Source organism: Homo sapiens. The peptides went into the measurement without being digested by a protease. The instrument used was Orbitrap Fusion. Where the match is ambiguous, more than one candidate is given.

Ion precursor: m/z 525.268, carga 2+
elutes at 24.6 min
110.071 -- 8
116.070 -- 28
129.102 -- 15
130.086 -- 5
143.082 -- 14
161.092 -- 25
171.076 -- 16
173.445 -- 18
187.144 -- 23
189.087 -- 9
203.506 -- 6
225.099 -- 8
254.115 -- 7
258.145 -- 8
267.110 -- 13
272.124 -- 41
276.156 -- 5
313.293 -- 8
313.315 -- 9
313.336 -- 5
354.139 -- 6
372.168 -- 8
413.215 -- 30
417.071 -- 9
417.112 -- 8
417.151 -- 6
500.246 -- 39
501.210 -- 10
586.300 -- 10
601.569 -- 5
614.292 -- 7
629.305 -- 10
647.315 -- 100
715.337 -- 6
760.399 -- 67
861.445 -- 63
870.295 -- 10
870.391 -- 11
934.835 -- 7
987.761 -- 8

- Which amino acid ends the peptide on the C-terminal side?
  Lysine (K).

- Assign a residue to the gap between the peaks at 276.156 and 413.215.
  The two peaks differ by 137.059; this matches histidine (H), residue mass 137.059.

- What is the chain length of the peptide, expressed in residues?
  9 residues in total.

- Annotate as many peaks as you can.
  y2 +EK 276.156, y3 +H 413.215, y4 +S 500.246, y5 +F 647.315, y6 +L 760.399, y7 +T 861.445, b2 +ST 189.087, y1-H2O 129.102, y1-NH3 130.086, y2-H2O 258.145, y5-H2O 629.305, b2-H2O 171.076, b3-H2O 272.124, a2 161.092, SH internal 225.099, HE internal 267.110, SHE internal 354.139, FSH internal 372.168, FSHE internal 501.210, Imm-H 110.071

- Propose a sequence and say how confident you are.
  STTLFSHEK
Posterior probability: 99%

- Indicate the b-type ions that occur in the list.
  b2.

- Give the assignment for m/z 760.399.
  m/z 760.399 represents y6, namely the last 6 residues (LFSHEK), charge 1+.

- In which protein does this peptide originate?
  Zinc finger protein 253 (ZNF253, O75346), residues 380 to 388.